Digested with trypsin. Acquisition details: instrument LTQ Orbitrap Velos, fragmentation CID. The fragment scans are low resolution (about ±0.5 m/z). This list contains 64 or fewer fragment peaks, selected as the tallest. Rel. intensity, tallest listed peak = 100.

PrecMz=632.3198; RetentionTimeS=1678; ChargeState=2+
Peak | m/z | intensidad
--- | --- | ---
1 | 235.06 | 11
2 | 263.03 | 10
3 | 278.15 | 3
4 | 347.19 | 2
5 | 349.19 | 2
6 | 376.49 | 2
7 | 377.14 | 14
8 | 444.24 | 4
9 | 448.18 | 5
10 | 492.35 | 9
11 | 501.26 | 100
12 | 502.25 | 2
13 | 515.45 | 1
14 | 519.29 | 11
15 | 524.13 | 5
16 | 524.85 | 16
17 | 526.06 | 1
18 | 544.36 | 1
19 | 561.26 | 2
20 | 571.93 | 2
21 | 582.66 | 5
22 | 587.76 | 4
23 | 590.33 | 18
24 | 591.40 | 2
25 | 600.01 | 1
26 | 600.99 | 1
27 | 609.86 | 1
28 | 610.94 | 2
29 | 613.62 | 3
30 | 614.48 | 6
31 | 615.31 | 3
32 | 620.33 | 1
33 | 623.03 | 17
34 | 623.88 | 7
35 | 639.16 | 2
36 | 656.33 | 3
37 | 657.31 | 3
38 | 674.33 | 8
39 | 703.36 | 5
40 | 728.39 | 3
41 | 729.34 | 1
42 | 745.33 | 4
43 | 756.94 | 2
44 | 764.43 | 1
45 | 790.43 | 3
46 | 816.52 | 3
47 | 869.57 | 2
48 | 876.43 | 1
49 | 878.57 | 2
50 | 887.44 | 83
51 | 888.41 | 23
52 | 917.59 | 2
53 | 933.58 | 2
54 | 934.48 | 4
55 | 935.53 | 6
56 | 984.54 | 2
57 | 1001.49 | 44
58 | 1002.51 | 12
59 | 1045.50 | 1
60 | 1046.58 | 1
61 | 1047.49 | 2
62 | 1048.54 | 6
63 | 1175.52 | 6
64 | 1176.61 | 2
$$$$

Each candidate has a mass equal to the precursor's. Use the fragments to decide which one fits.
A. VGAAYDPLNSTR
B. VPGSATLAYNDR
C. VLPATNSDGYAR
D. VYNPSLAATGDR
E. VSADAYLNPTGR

Candidate D, VYNPSLAATGDR.

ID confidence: firm
Annotated peaks: y3 at 347.19, y4 at 448.18, y5 at 519.29, y6 at 590.33, y7 at 703.36, y8 at 790.43, y9 at 887.44, y9^2+ at 444.24, y10 at 1001.49, b2 at 263.03, b3 at 377.14, b6 at 674.33, b7 at 745.33, b8 at 816.52, y9-18 at 869.57, y10-18^2+ at 492.35, b6-18 at 656.33, b6-17 at 657.31, b7-17 at 728.39, a2 at 235.06, y10^2+ or y5-18 at 501.26, parent-18^2+ at 623.03, y6 13C at 591.40, b7-17 13C at 729.34, y9 13C at 888.41, y10 13C at 1002.51